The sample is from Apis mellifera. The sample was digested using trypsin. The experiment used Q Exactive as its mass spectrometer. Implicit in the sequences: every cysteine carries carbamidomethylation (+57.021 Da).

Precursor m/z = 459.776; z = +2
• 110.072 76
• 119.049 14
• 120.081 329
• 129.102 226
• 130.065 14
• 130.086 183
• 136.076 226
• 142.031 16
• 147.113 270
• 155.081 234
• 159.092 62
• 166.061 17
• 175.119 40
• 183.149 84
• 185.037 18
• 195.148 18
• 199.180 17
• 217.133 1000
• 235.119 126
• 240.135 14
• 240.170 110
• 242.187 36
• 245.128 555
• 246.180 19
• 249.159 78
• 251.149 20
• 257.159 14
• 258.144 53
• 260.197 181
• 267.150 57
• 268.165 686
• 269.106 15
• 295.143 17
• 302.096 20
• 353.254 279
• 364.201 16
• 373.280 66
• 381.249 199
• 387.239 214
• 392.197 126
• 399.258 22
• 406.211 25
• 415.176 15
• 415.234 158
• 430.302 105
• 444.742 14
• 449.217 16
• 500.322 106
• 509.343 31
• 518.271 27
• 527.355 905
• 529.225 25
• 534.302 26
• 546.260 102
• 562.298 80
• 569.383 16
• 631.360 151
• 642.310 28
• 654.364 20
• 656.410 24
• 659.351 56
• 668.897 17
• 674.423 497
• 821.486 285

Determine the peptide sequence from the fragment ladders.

A neutral mass of 917.537 Da follows from the precursor at m/z 459.776 with charge 2+.

y series, C-terminal residue first, counted from water plus a proton (19.018):
y1 147.113: +128.095 = K
y2 260.197: +113.084 = L/I
y3 373.280: +113.083 = L/I
y4 430.302: +57.022 = G
y5 527.355: +97.053 = P
y6 674.423: +147.068 = F
y7 821.486: +147.063 = F
The gap from the last y ion to the whole peptide (MH+) is 97.06, which corresponds to P

b ladder as read from the N-terminus, with a proton (1.007) as the base:
b2 245.128: +244.121 = tentatively F + P, or L/I + M, order unknown
b3 392.197: +147.069 = F
b 659.351: +267.154 = unidentified residues
From the end of the b ladder to the whole peptide (MH+, less water): 241.18 = tentatively K + L/I, order unknown

We match the spectrum to PFFPGLIK, calculated mass 917.537 Da. The steps do not tell L from I, so the letters chosen there are not shown by the ladders.

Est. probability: 0.99
Annotated peaks: {"imm F": 120.081, "y1-H2O": 129.102, "y1-NH3": 130.086, "y1": 147.113, "int PG": 155.081, "a2": 217.133, "y2-H2O": 242.187, "b2": 245.128, "y2": 260.197, "int FF-CO": 267.150, "int PGL": 268.165, "int FF": 295.143, "a3": 364.201, "y3": 373.280, "int PGLI": 381.249, "b3": 392.197, "int FPGL": 415.234, "y4": 430.302, "int FFPG": 449.217, "y5": 527.355, "a6": 631.360, "b6": 659.351, "y6": 674.423, "y7": 821.486}